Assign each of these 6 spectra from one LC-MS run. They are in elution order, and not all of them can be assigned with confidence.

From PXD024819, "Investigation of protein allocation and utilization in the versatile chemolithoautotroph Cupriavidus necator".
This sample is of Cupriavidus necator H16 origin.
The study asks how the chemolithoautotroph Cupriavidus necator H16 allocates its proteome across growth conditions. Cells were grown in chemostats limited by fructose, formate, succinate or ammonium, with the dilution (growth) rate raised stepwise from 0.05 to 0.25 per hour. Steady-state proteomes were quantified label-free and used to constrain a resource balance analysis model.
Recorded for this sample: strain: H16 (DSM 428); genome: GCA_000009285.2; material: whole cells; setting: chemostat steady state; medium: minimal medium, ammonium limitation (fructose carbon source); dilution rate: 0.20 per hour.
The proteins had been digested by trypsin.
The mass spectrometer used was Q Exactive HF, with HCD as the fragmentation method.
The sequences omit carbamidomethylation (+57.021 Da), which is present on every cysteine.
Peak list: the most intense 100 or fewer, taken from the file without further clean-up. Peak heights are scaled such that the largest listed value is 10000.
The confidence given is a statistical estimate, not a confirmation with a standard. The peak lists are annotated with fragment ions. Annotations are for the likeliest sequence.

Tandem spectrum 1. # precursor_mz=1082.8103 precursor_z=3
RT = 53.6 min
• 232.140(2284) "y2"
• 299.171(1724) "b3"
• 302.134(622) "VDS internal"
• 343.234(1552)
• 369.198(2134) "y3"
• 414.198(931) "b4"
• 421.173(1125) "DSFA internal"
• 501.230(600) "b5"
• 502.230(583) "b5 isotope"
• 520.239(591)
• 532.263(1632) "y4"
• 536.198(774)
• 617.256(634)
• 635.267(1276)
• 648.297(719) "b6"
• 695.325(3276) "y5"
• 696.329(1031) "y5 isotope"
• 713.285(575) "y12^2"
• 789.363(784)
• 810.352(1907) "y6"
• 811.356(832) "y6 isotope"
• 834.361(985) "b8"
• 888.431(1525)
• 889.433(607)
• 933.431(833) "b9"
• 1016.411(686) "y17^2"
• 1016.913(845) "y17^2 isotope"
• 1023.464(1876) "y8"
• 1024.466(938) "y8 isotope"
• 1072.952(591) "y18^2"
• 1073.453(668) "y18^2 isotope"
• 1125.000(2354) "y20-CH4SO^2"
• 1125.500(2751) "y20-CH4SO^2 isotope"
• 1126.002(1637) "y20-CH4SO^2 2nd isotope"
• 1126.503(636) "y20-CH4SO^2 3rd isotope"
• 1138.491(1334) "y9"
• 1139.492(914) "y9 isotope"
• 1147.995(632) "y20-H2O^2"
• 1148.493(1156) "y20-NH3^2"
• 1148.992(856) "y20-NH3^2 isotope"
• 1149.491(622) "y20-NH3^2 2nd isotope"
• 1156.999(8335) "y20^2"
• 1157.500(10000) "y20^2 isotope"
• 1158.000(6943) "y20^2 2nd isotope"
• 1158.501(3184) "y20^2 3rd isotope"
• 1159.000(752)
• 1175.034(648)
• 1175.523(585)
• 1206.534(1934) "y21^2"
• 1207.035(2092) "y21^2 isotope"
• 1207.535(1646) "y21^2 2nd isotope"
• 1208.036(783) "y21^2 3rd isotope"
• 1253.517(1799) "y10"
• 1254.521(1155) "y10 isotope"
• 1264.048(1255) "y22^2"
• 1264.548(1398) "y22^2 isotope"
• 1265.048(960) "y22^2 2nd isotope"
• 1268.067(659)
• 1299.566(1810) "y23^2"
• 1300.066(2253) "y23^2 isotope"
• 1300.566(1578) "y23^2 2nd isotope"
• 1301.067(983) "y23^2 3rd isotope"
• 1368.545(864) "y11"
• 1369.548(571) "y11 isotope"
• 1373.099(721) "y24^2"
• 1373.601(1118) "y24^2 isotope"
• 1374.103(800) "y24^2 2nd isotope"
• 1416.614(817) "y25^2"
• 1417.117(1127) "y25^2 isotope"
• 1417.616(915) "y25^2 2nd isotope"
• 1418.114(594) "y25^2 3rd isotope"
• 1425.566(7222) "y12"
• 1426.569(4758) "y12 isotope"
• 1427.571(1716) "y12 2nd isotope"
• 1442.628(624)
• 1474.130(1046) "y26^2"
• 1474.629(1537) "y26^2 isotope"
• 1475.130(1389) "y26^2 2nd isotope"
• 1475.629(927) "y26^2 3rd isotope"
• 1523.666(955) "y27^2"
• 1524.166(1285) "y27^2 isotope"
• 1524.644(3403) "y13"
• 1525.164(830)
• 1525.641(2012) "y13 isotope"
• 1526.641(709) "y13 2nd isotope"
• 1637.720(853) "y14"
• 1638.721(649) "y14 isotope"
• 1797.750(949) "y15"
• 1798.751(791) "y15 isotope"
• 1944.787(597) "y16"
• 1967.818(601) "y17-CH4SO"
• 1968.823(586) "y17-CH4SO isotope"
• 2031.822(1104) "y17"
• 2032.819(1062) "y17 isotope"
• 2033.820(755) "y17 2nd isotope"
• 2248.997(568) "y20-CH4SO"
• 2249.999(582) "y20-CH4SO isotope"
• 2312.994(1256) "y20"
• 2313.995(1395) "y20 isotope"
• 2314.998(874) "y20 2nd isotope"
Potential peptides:
1. AQVDSFADVPALSM(+15.99)CLVGDDDNVDYYHGR selected as M+1: 0.99
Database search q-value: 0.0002

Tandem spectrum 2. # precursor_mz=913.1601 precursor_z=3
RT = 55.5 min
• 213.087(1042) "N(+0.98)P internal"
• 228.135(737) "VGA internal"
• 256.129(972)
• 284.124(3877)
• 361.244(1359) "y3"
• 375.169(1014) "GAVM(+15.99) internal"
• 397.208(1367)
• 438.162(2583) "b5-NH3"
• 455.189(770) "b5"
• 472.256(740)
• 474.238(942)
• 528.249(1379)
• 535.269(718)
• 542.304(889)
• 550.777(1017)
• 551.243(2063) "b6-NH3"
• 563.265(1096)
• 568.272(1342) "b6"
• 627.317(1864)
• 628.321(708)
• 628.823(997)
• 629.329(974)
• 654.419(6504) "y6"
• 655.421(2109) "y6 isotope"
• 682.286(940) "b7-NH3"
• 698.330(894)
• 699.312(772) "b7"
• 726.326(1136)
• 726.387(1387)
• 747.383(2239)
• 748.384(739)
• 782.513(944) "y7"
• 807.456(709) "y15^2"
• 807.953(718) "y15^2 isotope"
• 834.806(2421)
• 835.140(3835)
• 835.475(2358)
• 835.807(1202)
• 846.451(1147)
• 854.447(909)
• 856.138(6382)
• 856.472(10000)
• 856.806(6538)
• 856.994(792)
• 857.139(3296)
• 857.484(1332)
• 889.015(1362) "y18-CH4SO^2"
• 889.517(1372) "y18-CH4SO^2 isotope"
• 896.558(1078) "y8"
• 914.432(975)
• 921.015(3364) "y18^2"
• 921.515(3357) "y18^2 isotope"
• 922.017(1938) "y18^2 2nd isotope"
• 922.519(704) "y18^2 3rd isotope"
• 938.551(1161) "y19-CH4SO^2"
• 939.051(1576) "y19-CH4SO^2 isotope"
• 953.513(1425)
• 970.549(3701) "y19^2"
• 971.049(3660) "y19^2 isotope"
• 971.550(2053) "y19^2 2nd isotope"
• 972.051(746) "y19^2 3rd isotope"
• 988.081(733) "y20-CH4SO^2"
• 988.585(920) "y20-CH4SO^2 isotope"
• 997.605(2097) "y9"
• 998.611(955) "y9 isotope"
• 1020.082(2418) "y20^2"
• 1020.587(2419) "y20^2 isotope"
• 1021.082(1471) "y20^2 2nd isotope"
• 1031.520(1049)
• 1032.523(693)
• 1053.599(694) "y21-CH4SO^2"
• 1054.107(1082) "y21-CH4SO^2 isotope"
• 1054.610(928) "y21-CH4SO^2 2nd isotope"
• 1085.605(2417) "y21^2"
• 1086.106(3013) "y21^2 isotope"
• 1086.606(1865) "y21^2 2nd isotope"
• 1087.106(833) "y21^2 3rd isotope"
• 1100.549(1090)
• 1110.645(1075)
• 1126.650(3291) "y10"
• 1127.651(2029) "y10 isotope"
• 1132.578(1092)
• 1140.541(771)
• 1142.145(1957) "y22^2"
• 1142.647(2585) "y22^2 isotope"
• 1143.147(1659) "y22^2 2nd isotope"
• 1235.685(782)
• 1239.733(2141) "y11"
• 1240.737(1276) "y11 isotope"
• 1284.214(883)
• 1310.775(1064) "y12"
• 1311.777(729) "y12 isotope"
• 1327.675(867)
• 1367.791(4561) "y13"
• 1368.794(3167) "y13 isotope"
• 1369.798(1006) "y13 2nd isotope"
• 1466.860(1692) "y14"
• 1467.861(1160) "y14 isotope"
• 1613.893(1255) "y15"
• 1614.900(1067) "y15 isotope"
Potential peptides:
1. GN(+0.98)PNALMVVGAVM(+15.99)VGAIETNKPPVTLK: 0.80
2. GNPN(+0.98)ALMVVGAVM(+15.99)VGAIETNKPPVTLK: 0.15
These differ only in where the modification sits.

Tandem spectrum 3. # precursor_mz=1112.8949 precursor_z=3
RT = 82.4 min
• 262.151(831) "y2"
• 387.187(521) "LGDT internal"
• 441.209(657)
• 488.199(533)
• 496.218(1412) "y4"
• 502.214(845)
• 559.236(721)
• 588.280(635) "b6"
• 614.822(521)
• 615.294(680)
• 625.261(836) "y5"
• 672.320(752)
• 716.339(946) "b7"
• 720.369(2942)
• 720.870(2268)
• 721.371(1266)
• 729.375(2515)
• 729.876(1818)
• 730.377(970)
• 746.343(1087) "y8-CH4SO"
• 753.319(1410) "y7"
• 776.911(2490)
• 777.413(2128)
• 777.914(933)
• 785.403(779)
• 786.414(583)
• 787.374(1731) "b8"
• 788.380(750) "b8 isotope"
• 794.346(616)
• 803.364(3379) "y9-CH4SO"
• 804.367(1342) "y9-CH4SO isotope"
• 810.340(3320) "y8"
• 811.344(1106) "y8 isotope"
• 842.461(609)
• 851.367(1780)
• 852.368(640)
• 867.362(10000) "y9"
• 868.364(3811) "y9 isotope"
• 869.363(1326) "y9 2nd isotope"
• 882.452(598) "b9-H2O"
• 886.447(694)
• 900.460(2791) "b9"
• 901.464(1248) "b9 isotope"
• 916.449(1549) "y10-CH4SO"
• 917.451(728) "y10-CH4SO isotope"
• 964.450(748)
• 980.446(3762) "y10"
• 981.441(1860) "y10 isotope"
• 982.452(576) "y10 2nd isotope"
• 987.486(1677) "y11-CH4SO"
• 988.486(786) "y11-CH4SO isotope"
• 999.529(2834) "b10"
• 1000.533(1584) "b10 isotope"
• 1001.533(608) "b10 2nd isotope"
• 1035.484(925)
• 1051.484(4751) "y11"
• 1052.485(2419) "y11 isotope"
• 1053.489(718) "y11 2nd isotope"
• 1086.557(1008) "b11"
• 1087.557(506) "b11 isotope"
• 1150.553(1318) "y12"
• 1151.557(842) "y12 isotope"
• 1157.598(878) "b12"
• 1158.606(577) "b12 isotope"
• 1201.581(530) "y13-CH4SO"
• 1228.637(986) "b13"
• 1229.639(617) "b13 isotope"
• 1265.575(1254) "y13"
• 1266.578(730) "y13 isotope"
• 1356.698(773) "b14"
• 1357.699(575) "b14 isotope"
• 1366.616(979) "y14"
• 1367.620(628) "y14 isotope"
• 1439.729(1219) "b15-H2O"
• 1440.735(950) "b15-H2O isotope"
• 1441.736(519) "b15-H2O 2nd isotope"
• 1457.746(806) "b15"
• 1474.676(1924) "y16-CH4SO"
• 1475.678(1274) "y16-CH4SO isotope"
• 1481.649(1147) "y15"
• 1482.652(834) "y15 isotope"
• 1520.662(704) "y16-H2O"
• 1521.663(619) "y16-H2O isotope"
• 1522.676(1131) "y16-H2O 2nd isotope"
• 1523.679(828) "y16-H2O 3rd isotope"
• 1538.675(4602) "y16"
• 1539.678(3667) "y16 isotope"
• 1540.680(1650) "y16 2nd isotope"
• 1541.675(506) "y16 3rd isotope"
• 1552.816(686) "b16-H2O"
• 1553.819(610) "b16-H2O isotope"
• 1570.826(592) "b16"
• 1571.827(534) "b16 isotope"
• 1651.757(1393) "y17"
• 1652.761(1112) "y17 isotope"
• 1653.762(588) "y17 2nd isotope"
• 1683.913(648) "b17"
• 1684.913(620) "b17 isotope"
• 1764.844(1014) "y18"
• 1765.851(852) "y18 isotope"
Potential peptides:
1. LCGSGLQAIVSAAQTILLGDTDVAIGGGAESM(+15.99)SR selected as M+2: 0.99
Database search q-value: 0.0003

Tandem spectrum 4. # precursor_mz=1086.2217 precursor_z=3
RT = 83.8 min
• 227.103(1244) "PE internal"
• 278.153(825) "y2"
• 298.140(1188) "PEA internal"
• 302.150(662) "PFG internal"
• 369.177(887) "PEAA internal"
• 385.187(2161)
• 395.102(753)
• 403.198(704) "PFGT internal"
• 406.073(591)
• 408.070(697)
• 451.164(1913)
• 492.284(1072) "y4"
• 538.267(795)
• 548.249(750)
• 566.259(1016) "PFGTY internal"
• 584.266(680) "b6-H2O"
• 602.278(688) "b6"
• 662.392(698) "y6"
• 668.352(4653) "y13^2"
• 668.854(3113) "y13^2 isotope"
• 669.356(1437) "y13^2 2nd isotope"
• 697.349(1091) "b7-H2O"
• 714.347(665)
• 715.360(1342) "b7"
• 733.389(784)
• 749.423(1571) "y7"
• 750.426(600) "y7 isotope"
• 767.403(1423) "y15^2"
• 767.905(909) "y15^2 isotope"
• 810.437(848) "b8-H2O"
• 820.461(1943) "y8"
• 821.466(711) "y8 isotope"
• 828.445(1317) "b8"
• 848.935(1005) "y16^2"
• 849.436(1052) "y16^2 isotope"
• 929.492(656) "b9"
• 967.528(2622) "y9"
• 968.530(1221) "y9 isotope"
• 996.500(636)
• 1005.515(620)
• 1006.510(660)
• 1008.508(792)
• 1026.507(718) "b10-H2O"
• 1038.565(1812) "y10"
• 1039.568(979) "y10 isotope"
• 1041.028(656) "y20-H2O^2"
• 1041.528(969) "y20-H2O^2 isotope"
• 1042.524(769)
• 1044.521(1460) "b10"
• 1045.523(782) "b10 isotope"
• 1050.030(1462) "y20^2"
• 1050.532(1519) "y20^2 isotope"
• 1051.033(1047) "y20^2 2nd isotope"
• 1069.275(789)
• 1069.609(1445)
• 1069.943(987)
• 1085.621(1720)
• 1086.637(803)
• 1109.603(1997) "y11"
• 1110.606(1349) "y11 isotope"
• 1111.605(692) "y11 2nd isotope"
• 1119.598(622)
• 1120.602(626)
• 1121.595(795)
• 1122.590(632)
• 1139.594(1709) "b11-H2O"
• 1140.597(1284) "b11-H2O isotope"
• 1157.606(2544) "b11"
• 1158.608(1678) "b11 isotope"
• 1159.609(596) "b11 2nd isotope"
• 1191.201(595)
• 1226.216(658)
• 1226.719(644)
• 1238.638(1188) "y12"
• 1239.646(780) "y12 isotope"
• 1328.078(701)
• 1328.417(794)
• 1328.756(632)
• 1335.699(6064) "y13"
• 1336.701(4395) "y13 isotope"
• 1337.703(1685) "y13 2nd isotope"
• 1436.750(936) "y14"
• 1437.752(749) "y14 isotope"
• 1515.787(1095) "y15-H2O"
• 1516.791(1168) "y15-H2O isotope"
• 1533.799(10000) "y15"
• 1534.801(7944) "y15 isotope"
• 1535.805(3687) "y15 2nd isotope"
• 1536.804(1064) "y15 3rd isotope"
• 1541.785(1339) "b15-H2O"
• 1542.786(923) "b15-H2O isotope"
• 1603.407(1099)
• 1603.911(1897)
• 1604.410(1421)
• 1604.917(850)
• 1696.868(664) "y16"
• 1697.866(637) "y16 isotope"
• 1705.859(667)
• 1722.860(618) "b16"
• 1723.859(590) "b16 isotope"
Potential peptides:
1. GN(+0.98)QTSLLLTDLPFGTYPTPEAAFASAVTLMK selected as M+1: 0.75
2. GNQ(+0.98)TSLLLTDLPFGTYPTPEAAFASAVTLMK selected as M+1: 0.15

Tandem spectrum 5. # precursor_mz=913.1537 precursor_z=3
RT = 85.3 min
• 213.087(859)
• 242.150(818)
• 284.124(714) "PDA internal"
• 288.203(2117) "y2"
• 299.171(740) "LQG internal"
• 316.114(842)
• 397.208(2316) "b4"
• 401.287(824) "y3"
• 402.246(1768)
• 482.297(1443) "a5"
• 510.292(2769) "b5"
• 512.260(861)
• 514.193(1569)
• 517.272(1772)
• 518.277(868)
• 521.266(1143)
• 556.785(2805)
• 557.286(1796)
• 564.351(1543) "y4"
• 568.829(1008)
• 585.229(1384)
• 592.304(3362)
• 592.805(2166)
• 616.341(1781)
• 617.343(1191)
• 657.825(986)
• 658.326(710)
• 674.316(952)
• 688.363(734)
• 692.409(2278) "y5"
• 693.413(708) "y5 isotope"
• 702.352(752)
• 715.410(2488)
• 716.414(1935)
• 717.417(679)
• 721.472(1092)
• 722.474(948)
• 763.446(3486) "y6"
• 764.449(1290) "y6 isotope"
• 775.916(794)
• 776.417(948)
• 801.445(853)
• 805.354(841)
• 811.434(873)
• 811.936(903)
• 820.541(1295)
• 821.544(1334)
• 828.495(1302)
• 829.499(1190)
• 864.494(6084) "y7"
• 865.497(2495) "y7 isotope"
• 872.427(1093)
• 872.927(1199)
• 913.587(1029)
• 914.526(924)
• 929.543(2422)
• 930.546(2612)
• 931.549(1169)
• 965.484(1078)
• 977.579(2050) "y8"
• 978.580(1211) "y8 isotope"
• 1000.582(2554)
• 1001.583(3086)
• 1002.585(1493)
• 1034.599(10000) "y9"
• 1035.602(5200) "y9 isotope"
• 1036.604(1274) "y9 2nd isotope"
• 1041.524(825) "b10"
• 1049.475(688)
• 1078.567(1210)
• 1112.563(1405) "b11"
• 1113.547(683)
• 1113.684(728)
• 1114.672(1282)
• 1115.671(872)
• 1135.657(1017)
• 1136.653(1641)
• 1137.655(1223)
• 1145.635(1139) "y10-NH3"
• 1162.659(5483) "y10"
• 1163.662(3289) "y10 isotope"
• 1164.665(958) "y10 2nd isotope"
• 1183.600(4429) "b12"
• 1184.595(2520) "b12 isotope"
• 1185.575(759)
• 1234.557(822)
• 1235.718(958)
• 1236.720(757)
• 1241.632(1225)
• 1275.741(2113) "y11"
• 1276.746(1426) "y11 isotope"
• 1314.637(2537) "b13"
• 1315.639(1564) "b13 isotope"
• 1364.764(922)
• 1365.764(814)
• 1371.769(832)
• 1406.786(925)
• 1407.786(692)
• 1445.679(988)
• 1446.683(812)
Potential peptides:
1. LPDAIPFDTAAAMM(+15.99)LQGLTAQYLIR selected as M+1: 0.85
2. none of these: 0.15
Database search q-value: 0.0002

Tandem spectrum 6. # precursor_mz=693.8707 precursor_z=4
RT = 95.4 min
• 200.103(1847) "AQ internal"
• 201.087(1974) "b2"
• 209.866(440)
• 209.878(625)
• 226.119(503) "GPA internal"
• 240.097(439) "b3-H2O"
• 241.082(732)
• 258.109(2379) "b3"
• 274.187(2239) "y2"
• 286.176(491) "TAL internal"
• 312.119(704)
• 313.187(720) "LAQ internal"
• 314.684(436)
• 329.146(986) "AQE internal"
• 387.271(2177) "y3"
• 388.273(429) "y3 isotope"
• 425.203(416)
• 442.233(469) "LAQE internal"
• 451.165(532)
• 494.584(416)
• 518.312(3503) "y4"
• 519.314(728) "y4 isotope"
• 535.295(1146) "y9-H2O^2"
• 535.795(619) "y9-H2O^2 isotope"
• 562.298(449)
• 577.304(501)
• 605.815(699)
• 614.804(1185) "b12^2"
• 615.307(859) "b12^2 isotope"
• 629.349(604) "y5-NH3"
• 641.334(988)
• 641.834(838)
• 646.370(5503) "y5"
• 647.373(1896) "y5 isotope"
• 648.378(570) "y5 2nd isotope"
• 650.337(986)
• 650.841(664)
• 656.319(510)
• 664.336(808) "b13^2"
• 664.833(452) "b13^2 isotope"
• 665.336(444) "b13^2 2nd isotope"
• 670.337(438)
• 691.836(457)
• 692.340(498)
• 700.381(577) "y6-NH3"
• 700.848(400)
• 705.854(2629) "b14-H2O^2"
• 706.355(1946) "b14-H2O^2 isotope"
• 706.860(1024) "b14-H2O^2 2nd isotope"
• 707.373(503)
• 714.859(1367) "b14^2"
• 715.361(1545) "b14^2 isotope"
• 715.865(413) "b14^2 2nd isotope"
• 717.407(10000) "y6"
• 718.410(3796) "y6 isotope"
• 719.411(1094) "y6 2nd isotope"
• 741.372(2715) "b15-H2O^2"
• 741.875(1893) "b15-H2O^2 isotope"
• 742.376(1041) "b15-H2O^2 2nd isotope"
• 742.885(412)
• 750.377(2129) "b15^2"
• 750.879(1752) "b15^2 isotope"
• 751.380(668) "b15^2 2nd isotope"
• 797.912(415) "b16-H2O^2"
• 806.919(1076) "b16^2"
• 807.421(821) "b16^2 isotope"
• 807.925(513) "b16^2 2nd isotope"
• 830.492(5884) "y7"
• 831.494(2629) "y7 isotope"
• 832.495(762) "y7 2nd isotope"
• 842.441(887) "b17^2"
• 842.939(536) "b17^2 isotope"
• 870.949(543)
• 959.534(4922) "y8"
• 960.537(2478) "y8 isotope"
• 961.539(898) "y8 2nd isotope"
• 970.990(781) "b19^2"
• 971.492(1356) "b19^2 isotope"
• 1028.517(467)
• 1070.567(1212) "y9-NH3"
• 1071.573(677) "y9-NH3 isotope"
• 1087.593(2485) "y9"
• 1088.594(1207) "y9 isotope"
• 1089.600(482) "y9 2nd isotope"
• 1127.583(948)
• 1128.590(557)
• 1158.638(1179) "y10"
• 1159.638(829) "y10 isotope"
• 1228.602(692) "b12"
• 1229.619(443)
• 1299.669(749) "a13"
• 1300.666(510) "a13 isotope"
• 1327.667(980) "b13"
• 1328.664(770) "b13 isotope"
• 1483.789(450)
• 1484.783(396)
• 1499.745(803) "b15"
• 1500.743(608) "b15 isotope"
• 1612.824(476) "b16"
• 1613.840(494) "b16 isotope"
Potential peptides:
1. AEGPAFEALRDAVTALAQELAQMIVR selected as M+2: 0.98
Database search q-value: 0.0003